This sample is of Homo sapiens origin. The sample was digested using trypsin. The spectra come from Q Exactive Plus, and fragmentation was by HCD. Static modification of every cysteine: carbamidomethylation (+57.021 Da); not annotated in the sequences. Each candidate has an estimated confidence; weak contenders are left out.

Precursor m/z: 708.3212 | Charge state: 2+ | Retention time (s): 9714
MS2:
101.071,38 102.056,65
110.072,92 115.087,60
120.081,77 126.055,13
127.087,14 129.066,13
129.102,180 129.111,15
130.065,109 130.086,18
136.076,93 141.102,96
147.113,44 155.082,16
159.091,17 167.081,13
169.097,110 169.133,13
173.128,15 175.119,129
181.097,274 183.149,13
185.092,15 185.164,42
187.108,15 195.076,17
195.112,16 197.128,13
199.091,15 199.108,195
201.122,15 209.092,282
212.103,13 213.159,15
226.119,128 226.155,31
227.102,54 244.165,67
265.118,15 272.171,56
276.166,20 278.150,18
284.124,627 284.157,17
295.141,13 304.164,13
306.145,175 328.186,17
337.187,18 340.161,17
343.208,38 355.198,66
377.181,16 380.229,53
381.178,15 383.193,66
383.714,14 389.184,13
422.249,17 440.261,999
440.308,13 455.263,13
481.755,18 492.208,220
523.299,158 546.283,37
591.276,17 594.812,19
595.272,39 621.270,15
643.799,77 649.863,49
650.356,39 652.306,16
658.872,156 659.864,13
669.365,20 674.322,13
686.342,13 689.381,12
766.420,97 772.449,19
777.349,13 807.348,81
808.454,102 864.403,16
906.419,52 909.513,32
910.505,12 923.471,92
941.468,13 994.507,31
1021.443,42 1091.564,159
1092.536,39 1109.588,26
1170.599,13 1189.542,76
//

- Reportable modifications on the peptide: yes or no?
  Yes. To report: phosphorylation on T8.

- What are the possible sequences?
  EPPADVWT[Phospho]PPAR [0.99]

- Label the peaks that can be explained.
  175.12 = y1, 343.21 = y3, 440.26 = y4, 621.27 = y5, 807.35 = y6, 906.42 = y7, 1021.44 = y8, 1189.54 = y10, 595.27 = y10^2+, 643.80 = y11^2+, 227.10 = b2, 422.25 = y4-H2O, 523.30 = y5-H3PO4, 355.20 = y6-H3PO4^2+, 808.45 = y7-H3PO4, 923.47 = y8-H3PO4, 994.51 = y9-H3PO4, 1091.56 = y10-H3PO4, 546.28 = y10-H3PO4^2+, 594.81 = y11-H3PO4^2+, 209.09 = b2-H2O, 306.15 = b3-H2O, 377.18 = b4-H2O, 492.21 = b5-H2O, 591.28 = b6-H2O, 777.35 = b7-H2O, 102.06 = a1, 199.11 = a2, 141.10 = internal PA-CO, 169.10 = internal PA, 195.11 = internal PP, 284.12 = internal PAD, 381.18 = internal PPAD, 383.19 = internal PADV, 159.09 = immonium W